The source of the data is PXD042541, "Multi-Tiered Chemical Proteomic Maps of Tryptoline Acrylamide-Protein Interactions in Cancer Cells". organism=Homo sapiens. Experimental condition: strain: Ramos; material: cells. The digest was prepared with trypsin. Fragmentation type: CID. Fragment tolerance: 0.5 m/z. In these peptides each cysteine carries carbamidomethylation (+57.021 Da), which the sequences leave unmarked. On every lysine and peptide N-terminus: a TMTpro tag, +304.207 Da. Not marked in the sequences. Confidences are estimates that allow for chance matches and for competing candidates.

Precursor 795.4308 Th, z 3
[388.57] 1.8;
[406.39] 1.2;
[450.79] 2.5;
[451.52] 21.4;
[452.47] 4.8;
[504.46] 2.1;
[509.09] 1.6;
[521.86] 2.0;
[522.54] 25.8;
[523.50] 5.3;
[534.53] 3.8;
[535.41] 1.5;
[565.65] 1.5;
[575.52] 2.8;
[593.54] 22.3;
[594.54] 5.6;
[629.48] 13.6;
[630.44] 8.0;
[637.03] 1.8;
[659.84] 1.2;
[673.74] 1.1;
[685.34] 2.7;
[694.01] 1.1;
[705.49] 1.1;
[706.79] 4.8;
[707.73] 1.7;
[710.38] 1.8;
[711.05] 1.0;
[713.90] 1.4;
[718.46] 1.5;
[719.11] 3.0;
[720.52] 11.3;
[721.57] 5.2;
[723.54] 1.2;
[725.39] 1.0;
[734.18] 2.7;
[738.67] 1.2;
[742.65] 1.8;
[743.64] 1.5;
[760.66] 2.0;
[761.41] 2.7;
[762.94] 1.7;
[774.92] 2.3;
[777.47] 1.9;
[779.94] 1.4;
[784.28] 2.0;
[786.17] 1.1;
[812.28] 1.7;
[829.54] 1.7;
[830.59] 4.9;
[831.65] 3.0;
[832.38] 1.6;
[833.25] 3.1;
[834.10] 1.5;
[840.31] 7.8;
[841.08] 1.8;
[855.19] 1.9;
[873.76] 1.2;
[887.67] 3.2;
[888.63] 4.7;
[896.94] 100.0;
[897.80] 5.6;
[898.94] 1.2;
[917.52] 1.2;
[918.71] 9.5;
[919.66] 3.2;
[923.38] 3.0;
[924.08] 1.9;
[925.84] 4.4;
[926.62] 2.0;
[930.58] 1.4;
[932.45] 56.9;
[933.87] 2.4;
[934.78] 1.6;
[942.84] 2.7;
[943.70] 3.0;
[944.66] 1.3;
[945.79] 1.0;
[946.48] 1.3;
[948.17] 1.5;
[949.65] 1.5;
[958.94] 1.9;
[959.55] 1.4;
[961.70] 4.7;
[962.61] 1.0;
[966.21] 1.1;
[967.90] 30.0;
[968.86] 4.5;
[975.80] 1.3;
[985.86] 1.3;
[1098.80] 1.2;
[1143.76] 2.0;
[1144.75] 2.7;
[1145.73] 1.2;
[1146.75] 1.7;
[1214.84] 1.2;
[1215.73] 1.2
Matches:
1. TQWPTPQEYDQLAAK	firm, 99%
Calculated monoisotopic mass: 2383.2669 Da | Error: +1.5 ppm | Matched intensity: 66% | Bond coverage: 8 of 14 | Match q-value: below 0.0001 | Precursor neutral mass: 2383.271 Da | Residues the ladder does not order: T1-Q2, P4-T5, P6-Q7, E8-Q11
Peak identities: 896.94 [b12(2+)], 932.45 [b13(2+)], 967.90 [b14(2+)], 522.54 [y2], 593.54 [y3], 451.52 [y1], 720.52 [b3], 918.71 [b5], 594.54 [y3 iso1], 523.50 [y2 iso1], 721.57 [b3 iso1], 706.79 [y4], 452.47 [y1 iso1], 534.53 [b2], 887.67 [b12-18(2+)], 919.66 [b5 iso1], 833.25 [y12(2+)], 575.52 [y3-18], 734.18 [y10(2+)], 1143.76 [b7], 707.73 [y4 iso1], 535.41 [b2 iso1]